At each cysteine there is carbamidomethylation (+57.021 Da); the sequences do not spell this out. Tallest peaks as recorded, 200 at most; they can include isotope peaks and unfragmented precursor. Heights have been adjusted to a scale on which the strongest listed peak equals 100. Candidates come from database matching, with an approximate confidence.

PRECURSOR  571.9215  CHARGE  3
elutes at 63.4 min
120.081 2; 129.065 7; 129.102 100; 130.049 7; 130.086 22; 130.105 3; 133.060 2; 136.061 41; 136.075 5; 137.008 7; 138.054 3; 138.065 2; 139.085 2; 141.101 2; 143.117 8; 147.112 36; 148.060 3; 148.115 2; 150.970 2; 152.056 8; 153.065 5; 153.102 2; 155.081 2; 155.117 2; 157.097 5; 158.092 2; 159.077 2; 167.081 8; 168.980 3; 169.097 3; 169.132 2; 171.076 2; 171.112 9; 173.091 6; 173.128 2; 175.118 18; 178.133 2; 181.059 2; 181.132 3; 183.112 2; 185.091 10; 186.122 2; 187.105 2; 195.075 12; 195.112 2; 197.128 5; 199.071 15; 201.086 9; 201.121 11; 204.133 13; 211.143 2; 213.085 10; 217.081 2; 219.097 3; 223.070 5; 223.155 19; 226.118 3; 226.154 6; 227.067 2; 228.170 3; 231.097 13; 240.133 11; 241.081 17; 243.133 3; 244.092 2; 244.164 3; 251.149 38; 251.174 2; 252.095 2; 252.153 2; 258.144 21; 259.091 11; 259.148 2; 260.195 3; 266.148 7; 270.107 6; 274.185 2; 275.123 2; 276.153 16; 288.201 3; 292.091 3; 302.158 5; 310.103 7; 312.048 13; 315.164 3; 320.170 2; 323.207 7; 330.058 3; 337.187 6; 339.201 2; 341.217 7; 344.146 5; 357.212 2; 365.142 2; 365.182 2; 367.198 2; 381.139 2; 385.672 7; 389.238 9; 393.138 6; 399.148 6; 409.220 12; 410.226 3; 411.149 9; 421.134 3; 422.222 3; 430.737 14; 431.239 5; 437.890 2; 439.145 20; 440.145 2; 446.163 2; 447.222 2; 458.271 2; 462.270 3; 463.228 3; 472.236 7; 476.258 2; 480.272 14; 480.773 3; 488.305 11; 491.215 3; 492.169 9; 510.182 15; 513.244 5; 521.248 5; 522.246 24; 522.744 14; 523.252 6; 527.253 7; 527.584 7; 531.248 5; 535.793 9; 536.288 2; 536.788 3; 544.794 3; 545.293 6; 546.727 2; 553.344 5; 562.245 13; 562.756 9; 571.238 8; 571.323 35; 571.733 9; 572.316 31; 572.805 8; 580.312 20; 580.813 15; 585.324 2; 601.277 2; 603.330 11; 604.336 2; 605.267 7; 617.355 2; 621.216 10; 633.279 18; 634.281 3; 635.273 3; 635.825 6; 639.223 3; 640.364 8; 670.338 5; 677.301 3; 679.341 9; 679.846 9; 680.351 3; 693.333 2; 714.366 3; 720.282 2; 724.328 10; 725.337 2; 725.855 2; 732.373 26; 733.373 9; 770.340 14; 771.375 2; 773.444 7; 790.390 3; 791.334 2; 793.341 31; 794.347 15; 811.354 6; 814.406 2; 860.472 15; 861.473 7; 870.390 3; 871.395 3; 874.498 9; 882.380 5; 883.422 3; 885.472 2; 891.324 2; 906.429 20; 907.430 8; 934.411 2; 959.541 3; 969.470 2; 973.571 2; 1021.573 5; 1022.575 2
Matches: {"EES(ph)EAEVKEDVIEK": "firm, 99%"}
Modifications: phosphorylation on S3
Elemental formula: C68H113N16O33P
Calculated mass: 1712.7394 Da
Share of listed intensity explained: 32%
Bond coverage: 11 of 13
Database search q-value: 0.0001
Measured neutral mass: 1712.743 Da
Assignments: y1-H2O at 129.10, y1-NH3 at 130.09, y1-H2O iso1 at 130.11, y1 at 147.11, y1 iso1 at 148.12, a2 at 231.10, b2-H2O at 241.08, y2-H2O at 258.14, b2 at 259.09, y2-H2O iso1 at 259.15, y2 at 276.15, internal EVK-H2O at 339.20, internal EDV at 344.15, internal EVK at 357.21, y3 at 389.24, y7-NH3²⁺ at 422.22, y7²⁺ at 430.74, y7²⁺ iso1 at 431.24, internal VKED at 472.24, y8²⁺ at 480.27, y8²⁺ iso1 at 480.77, y4 at 488.31, y9-H2O²⁺ at 535.79, y9²⁺ at 544.79, y10²⁺ at 580.31, y10²⁺ iso1 at 580.81, y5-H2O at 585.32, y5 at 603.33, y5 iso1 at 604.34, y11-H2O²⁺ at 635.83, y12-H3PO4²⁺ at 679.34, y12-H3PO4²⁺ iso1 at 679.85, y12-H3PO4²⁺ iso2 at 680.35, y6-H2O at 714.37, y6 at 732.37, y6 iso1 at 733.37, y7 at 860.47, y7 iso1 at 861.47, y8 at 959.54

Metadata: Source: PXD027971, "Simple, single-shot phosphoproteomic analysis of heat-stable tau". Species listed for the study: Macaca mulatta and Rattus norvegicus. enzyme=trypsin. Note that the instrument was Q Exactive.